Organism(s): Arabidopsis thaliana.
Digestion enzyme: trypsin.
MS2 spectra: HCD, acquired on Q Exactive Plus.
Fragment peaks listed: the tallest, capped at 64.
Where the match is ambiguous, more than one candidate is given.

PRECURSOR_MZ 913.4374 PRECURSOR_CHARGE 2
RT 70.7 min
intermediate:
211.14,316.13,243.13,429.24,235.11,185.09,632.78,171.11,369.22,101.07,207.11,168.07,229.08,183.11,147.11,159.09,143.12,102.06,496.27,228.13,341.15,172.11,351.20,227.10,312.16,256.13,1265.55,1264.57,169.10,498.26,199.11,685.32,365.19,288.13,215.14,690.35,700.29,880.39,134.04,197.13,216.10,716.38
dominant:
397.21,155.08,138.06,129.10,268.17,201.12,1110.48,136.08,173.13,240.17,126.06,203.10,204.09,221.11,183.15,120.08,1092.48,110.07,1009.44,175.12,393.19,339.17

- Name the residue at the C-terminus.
  Threonine, T.

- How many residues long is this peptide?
  It has 17 residues.

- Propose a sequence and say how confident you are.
  TPGHPENFETPGIEVTT (prob. 99%)

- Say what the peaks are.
  y1-18 (102.06), imm(H) (110.07), imm(F) (120.08), a2 (171.11), b2 (199.11), y2-18 (203.10), y2 (221.11), a3 (228.13), b3 (256.13), int PGI (268.17), int PEN (341.15), a4 (365.19), b4 (393.19), int PGIE (397.21), int PGIEV (496.27), b12^2 (632.78), y7 (716.38), b8 (880.39), b9 (1009.44), b10-18 (1092.48), b10 (1110.48), b12 (1264.57)